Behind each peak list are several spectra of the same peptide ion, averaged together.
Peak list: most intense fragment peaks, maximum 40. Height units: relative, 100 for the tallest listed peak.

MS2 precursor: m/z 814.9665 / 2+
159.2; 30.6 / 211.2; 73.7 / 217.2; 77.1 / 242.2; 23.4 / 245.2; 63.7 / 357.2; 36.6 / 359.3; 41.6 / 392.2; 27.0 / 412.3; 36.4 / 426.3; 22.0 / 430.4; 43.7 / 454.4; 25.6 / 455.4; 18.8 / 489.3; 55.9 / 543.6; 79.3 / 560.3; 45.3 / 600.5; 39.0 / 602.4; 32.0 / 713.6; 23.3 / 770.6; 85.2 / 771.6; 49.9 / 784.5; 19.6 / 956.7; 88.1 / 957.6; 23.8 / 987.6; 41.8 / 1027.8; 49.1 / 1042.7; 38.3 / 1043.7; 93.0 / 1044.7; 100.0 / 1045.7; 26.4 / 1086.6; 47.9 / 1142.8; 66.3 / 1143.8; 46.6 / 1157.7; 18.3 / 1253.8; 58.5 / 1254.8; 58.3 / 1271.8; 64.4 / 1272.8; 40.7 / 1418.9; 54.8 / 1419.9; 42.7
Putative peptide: LPFEDASVGAVLAVIK, probability 99%
Species: Zea mays
Identified fragments: {"b2": 211.2, "y2-H2O": 242.2, "y3": 359.3, "y4-H2O": 412.3, "y4": 430.4, "y5": 543.6, "b5": 602.4, "y7": 713.6, "y8": 770.6, "y8 iso1": 771.6, "y10": 956.7, "y10 iso1": 957.6, "b10": 987.6, "y11": 1027.8, "b11": 1086.6, "y12": 1142.8, "y12 iso1": 1143.8, "y13": 1271.8, "y13 iso1": 1272.8, "y14": 1418.9, "y14 iso1": 1419.9}

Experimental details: Organism of origin: Zea mays. The fragments were produced by HCD. Expect fragment mass errors of up to 0.5 m/z.